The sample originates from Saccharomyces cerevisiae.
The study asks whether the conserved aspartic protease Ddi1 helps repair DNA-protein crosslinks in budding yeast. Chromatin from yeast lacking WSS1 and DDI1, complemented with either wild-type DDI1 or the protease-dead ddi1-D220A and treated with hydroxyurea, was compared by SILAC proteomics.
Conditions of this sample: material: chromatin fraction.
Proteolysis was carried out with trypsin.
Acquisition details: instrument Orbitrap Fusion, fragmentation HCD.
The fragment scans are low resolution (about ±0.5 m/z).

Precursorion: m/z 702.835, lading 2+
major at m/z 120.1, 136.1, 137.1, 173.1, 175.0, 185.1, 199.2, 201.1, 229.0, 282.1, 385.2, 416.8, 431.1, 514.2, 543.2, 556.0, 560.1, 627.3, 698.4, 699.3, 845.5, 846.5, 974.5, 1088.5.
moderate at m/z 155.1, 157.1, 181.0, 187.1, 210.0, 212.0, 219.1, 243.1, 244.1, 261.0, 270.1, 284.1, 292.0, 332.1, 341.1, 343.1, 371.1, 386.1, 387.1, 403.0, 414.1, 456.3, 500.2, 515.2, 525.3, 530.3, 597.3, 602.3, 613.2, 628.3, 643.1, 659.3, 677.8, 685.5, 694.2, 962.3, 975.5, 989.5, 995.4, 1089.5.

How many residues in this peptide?
A total of 12 residues.

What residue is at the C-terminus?
That is arginine (R).

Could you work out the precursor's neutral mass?
A neutral mass of 1403.655 Da follows from (m/z − 1.00728) × 2.

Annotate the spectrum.
- 120.1: imm(F)
- 175.0: a2
- 185.1: y1
- 385.2: y3
- 403.0: a4
- 414.1: b4-NH3
- 431.1: b4
- 514.2: y4
- 515.2: y4 isotope
- 543.2: b5-NH3
- 560.1: b5
- 627.3: y5
- 628.3: y5 isotope
- 659.3: y11(2+)
- 698.4: y6
- 699.3: y6 isotope
- 845.5: y7
- 846.5: y7 isotope
- 974.5: y8
- 1088.5: y9
- 1089.5: y9 isotope

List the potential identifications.
#1 SDNNEFAIESIR(+10.01) | confident, 99%